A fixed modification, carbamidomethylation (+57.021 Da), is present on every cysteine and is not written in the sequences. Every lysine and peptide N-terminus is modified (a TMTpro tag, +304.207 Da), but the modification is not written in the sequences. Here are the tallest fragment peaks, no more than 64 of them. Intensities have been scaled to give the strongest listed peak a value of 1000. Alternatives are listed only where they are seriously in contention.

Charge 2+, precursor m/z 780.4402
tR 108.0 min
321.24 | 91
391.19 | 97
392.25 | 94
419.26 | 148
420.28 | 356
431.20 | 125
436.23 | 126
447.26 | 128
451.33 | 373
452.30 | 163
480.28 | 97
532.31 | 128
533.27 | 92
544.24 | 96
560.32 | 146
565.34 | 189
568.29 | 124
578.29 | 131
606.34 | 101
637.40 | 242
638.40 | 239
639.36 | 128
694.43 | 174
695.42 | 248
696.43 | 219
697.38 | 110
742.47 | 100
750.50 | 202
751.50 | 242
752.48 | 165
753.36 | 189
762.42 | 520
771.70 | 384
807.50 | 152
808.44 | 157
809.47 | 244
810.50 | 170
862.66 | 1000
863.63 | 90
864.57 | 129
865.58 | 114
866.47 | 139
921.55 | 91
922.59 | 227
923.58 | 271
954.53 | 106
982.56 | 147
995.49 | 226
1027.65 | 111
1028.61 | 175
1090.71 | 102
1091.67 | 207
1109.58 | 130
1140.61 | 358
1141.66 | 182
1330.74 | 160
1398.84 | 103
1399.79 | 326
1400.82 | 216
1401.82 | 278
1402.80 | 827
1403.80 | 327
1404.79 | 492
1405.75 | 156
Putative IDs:
* DWFLENK	0.99
Mods: only the fixed ones
Calculated mass: 1558.8641 Da
Precursor error: +1.1 ppm
Matched intensity: 24%
Cleavages seen: 6 of 6
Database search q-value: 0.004
Order not fixed by the main ion series: none
Peaks accounted for:
321.24 | 91 n/a
391.19 | 97 n/a
392.25 | 94 n/a
419.26 | 148 n/a
420.28 | 356 b1
431.20 | 125 n/a
436.23 | 126 n/a
447.26 | 128 n/a
451.33 | 373 y1
452.30 | 163 n/a
480.28 | 97 n/a
532.31 | 128 n/a
533.27 | 92 n/a
544.24 | 96 n/a
560.32 | 146 n/a
565.34 | 189 y2
568.29 | 124 n/a
578.29 | 131 a2
606.34 | 101 b2
637.40 | 242 n/a
638.40 | 239 n/a
639.36 | 128 n/a
694.43 | 174 y3
695.42 | 248 n/a
696.43 | 219 n/a
697.38 | 110 n/a
742.47 | 100 n/a
750.50 | 202 n/a
751.50 | 242 n/a
752.48 | 165 n/a
753.36 | 189 b3
762.42 | 520 n/a
771.70 | 384 precursor-H2O^2
807.50 | 152 y4
808.44 | 157 n/a
809.47 | 244 n/a
810.50 | 170 n/a
862.66 | 1000 n/a
863.63 | 90 n/a
864.57 | 129 n/a
865.58 | 114 n/a
866.47 | 139 b4
921.55 | 91 n/a
922.59 | 227 n/a
923.58 | 271 n/a
954.53 | 106 y5
982.56 | 147 n/a
995.49 | 226 b5
1027.65 | 111 n/a
1028.61 | 175 n/a
1090.71 | 102 n/a
1091.67 | 207 n/a
1109.58 | 130 b6
1140.61 | 358 y6
1141.66 | 182 y6 iso1
1330.74 | 160 n/a
1398.84 | 103 n/a
1399.79 | 326 n/a
1400.82 | 216 n/a
1401.82 | 278 n/a
1402.80 | 827 n/a
1403.80 | 327 n/a
1404.79 | 492 n/a
1405.75 | 156 n/a

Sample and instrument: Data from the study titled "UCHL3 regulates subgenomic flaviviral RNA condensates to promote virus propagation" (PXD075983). Organism(s): Homo sapiens. Biotin-labelled proteins captured on streptavidin magnetic beads, eluted by boiling, digested, TMT labelled, peptides fractionated; LC-MS/MS on Q Exactive Orbitrap. Recorded for this sample: strain: HEK293; material: streptavidin pulldown of cell lysate; extract: biotinylated proteins (BASU proximity labelling, streptavidin enrichment); mixed conditions: ZIKV sfRNA-BoxB or control RNA motif, Zika virus or mock infection. Cleavage enzyme: trypsin. Fragmentation: CID; instrument: Q Exactive HF. Fragments were measured at unit resolution, so match them within 0.5 m/z.